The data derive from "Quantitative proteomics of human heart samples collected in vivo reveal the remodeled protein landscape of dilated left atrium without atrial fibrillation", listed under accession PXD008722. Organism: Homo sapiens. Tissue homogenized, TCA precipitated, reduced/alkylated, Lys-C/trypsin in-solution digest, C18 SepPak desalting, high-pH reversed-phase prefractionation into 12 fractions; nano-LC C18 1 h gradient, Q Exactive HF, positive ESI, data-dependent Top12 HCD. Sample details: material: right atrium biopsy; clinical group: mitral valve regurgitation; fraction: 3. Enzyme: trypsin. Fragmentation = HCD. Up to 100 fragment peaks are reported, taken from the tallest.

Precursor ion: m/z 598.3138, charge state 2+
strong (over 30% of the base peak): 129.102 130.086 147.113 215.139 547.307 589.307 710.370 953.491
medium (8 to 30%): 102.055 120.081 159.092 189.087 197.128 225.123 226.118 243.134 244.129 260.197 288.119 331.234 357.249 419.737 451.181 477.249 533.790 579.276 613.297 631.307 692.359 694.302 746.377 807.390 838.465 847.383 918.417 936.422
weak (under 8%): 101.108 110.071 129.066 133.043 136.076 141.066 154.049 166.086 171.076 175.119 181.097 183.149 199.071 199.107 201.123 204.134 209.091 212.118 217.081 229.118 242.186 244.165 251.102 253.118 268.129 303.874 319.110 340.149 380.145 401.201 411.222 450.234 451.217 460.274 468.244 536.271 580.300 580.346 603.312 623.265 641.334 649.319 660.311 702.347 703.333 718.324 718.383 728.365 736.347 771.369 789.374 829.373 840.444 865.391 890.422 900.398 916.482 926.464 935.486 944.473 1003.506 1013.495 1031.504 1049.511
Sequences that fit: {"ELDKYSEALK": 0.99}
Mods: none
Elemental formula: C53H86N12O19
Monoisotopic mass: 1194.6132 Da
Precursor mass error: -0.1 ppm
Matched intensity: 74%
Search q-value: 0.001
Precursor neutral mass: 1194.613 Da
Specificity: one end was not made by the enzyme
Order not shown by the fragments: none
Fragment annotation: immonium K at 101.108 | a1 at 102.055 | y1-H2O at 129.102 | y1-NH3 at 130.086 | immonium Y at 136.076 | y1 at 147.113 | internal SE-CO at 189.087 | internal SE-H2O at 199.071 | internal LD-CO at 201.123 | a2 at 215.139 | internal SE at 217.081 | b2-H2O at 225.123 | internal LD at 229.118 | y2-H2O at 242.186 | b2 at 243.134 | internal DK at 244.129 | internal YS at 251.102 | y2 at 260.197 | internal SEA at 288.119 | y3 at 331.234 | b3-H2O at 340.149 | internal YSE at 380.145 | internal SEAL at 401.201 | y7-NH3²⁺ at 411.222 | y7²⁺ at 419.737 | internal YSEA at 451.181 | y4 at 460.274 | b4-H2O at 468.244 | y8²⁺ at 477.249 | y9²⁺ at 533.790 | y5 at 547.307 | precursor-H2O²⁺ at 589.307 | b5-H2O at 631.307 | b5 at 649.319 | y6-H2O at 692.359 | y6 at 710.370 | b6 at 736.347 | y7 at 838.465 | b7-H2O at 847.383 | b7 at 865.391 | b8-H2O at 918.417 | y8-H2O at 935.486 | b8 at 936.422 | y8 at 953.491 | b9-H2O at 1031.504 | b9 at 1049.511